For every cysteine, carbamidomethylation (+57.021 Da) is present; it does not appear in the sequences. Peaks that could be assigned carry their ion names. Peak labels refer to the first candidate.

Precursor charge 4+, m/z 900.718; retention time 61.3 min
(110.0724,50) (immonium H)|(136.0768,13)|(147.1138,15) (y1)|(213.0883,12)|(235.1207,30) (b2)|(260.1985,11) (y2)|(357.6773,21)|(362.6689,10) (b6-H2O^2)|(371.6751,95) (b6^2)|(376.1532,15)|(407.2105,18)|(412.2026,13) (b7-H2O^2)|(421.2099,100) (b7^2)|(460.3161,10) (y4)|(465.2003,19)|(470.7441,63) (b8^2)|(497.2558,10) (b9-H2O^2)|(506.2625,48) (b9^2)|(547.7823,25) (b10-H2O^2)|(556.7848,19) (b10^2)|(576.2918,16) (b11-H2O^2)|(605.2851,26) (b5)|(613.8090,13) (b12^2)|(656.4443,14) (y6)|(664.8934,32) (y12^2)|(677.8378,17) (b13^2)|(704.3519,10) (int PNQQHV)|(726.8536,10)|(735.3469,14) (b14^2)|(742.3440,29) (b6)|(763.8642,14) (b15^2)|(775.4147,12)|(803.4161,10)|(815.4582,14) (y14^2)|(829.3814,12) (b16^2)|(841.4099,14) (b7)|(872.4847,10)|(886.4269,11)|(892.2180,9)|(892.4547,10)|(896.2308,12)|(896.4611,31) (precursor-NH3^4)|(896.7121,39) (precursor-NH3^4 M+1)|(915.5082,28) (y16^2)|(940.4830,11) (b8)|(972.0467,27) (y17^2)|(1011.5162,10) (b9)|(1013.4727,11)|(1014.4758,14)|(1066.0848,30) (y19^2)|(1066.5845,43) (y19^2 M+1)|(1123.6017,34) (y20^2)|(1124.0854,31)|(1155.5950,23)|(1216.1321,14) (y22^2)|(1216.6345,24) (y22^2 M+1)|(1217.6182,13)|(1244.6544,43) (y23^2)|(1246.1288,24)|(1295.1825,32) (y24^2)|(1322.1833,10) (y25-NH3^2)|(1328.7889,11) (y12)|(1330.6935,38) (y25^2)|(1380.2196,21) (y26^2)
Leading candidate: HPNQQHVVATGGQDGMLSIWDVRQGTMPVSLLK
How sure: very strong
Not ruled out: none in contention
Mods: none | Chemical formula: C156H251N47O47S2 | Cleavages seen: 20 of 32 | Organism: Homo sapiens

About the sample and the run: The sample comes from Homo sapiens. Proteins were cut into peptides with trypsin. Fragmented using HCD.